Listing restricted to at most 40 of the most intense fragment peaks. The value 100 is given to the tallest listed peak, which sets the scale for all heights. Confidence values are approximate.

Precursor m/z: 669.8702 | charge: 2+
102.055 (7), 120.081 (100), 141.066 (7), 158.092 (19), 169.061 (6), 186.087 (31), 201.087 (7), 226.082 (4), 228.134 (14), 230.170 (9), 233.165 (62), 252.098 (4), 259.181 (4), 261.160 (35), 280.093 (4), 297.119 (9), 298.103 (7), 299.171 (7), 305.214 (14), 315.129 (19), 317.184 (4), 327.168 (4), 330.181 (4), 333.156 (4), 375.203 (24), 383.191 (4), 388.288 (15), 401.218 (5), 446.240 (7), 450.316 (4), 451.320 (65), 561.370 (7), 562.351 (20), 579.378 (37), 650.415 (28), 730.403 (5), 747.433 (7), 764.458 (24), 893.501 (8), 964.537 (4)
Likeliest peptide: FLNAENAQK[+304.2071], very strong, 99%
PTMs: a TMTpro tag on K9
Calculated monoisotopic mass: 1337.7264 Da
Error: -0.4 ppm
Intensity explained: 86%
Bond coverage: 7 of 8
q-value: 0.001
Species: Homo sapiens
Observed mass: 1337.726 Da
Peaks accounted for: imm E at 102.055; imm F at 120.081; internal NA-CO at 158.092; internal NA at 186.087; internal AE at 201.087; internal LN at 228.134; a2 at 233.165; b2 at 261.160; internal NAE-H2O at 297.119; internal LNA at 299.171; cleaved tag at 305.214; internal NAE at 315.129; b3 at 375.203; b4 at 446.240; y1 at 451.320; y2-H2O at 561.370; y2-NH3 at 562.351; y2 at 579.378; y3 at 650.415; y4-NH3 at 747.433; y4 at 764.458; y5 at 893.501; y6 at 964.537

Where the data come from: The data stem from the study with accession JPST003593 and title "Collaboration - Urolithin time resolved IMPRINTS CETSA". Species sampled: Homo sapiens. The sample: strain: HEK293; material: cells; fraction: 8. Enzymatic digestion was performed using trypsin. Acquired on Q Exactive with HCD.